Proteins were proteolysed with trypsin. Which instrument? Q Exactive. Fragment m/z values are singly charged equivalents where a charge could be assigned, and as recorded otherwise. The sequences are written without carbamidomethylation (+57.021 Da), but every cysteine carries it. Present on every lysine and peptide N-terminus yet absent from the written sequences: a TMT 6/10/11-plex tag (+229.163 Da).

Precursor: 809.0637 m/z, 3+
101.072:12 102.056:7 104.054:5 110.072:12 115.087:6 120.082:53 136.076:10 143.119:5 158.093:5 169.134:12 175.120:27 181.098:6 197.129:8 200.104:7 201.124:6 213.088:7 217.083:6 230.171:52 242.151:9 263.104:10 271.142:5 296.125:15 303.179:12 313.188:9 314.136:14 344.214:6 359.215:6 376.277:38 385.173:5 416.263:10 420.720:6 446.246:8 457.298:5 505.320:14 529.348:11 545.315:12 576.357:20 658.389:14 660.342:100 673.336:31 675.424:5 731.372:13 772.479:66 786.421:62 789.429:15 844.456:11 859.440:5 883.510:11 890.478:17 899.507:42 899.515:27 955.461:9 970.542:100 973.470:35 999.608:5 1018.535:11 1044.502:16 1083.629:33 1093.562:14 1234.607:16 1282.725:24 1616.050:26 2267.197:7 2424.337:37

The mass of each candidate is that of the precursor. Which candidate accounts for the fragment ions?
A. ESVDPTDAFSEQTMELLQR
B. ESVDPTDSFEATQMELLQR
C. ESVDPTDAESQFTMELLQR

Candidate A. b and y ions matched to peaks: 15 for A, 12 for B and 13 for C.

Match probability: 0.99
Marked peaks:
101.072  Q immonium
102.056  E immonium
104.054  M immonium
120.082  F immonium
158.093  y(1)-NH3
175.120  y(1)
230.171  cleaved tag
296.125  internal DPT-H2O
303.179  y(2)
314.136  internal DPT
359.215  b(1)
385.173  internal PTDA
416.263  y(3)
446.246  b(2)
529.348  y(4)
545.315  b(3)
658.389  y(5)
660.342  b(4)
789.429  y(6)
890.478  y(7)
955.461  b(7)-H2O
973.470  b(7)
1018.535  y(8)
1044.502  b(8)
1234.607  y(10)